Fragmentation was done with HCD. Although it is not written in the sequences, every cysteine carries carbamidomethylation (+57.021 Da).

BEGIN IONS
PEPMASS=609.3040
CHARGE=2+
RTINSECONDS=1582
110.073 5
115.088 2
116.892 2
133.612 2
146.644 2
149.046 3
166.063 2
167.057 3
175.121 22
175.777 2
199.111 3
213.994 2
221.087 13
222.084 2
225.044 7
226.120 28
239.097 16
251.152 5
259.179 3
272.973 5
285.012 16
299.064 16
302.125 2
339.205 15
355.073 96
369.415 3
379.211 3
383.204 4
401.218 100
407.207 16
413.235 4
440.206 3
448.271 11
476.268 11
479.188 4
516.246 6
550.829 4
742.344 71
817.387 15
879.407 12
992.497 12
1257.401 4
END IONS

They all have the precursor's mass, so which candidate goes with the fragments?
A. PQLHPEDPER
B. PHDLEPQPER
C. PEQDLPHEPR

A, that is, PQLHPEDPER. Matching the b and y ions to the spectrum gives 11 for A, 3 for B and 3 for C.

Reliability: almost certain, 99%
Interpreted peaks:
175.121	y1
401.218	y3
516.246	y4
742.344	y6
879.407	y7
440.206	y7++
992.497	y8
226.120	b2
339.205	b3
476.268	b4
817.387	b7
383.204	y3-H2O
448.271	a4
251.152	internal LH
379.211	internal QLH
110.073	imm H